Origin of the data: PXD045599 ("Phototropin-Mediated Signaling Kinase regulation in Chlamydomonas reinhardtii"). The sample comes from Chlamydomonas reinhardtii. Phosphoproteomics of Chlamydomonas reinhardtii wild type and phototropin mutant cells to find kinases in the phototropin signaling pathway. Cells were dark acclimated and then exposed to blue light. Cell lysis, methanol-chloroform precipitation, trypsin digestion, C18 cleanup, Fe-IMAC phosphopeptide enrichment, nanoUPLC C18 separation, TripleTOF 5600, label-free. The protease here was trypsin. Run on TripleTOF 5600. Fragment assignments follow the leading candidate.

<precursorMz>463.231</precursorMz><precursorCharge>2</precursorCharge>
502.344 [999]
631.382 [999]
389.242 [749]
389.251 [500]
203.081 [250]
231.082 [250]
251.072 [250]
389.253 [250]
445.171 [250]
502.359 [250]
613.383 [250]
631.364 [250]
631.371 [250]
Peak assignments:
  502.344 y4
  631.382 y5
  389.251 y3
  231.082 b2-64
Putative IDs: {"M[+15.9949]M[+15.9949]EIITR": "99%"}
PTMs: oxidation on M1 and oxidation on M2; Formula: C37H68N10O13S2; Calculated monoisotopic mass: 924.4409 Da; Share of listed intensity explained: 50%; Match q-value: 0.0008; Species: Chlamydomonas reinhardtii; Observed mass: 924.447 Da